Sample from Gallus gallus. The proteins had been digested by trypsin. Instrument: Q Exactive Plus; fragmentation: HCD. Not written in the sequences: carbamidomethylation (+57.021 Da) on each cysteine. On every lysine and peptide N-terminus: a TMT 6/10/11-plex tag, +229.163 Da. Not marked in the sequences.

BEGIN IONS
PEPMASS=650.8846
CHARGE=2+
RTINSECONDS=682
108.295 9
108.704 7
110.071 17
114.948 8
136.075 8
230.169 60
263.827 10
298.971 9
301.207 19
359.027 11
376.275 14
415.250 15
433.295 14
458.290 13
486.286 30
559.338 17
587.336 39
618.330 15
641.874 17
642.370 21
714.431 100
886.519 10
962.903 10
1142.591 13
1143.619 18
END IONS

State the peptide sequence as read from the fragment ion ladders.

Precursor neutral mass is 1299.755 Da (m/z 650.8846, charge state 2+).

Start at 19.018 (water plus a proton) and follow the y series from the C-terminus:
y1 376.275: +357.257 = K(+229.16)
y2 433.295: +57.020 = G
y(n) 714.431: +281.136 = a stretch of undetermined residues
y(n) 886.519: +172.088 = a gap that could be A + T
From the final y ion to the whole peptide (MH+): 414.24 = a gap that could be A + N, or G + Q, after taking off the terminal +229.16

Reading from the N-terminal end, the b series starts at a proton (1.007):
b1 301.207: +300.200 = A with the terminal +229.16
b2 415.250: +114.043 = N
b3 486.286: +71.036 = A
b4 587.336: +101.050 = T

Reading, N- to C-terminus: ANAT{281.136}GK (unresolved stretches are given as masses).

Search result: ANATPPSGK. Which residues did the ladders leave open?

281.136: PPS, 281.138 by calculation
The peptide's calculated mass is 1299.755 Da.

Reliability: very strong, 99%
Peak assignments:
mz,ion
230.169,cleaved tag
301.207,b1
376.275,y1
415.250,b2
433.295,y2
458.290,a3
486.286,b3
559.338,a4
587.336,b4
641.874,prec-H2O++
642.370,prec-NH3++
714.431,y5
886.519,y7